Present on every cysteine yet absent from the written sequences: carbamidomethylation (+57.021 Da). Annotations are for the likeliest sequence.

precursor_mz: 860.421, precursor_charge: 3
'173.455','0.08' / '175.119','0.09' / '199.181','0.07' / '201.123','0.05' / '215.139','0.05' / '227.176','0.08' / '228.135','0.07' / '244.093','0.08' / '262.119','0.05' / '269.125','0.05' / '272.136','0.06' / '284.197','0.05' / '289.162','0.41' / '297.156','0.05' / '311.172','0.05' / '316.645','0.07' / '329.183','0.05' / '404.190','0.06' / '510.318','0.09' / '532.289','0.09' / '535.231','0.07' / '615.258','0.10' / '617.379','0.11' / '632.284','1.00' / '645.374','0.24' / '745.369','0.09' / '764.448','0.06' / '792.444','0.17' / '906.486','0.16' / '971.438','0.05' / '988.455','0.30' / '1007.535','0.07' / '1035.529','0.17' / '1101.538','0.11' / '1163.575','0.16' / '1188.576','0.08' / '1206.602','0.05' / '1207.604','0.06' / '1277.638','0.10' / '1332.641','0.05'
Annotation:
m/z 632.284: y5
m/z 289.162: y2
m/z 988.455: y8
m/z 645.374: b5
m/z 792.444: b6
m/z 1035.529: b8
m/z 906.486: b7
m/z 617.379: a5
m/z 1101.538: y9
m/z 615.258: y5-NH3
m/z 1277.638: b10
m/z 175.119: y1
m/z 745.369: y6
m/z 532.289: b4
m/z 1188.576: y10
m/z 244.093: int(NE)
m/z 1007.535: a8
m/z 316.645: y5^2
m/z 228.135: int(NI)
m/z 535.231: y4
m/z 272.136: y2-NH3
m/z 764.448: a6
m/z 404.190: y3
m/z 201.123: int(SI)
m/z 262.119: int(FN)
ID: VREFIFNEQNNSIENIPMDNR (fairly confident, 90%)
PTMs: none; Molecular formula: C110H171N33O37S; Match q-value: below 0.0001; Protein match: Peptidase S8/S53 domain-containing protein (HMPREF0397_0100, D5RA65); Observed mass: 2578.241 Da

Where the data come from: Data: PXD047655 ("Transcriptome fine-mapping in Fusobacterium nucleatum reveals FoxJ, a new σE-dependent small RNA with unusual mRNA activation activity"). The material is from Fusobacterium nucleatum subsp. nucleatum ATCC 23726. The sample: strain: ATCC 23726; material: cells; genome: NZ_CP028109.1. Digest: trypsin. MS/MS on Orbitrap Fusion, fragmentation by HCD.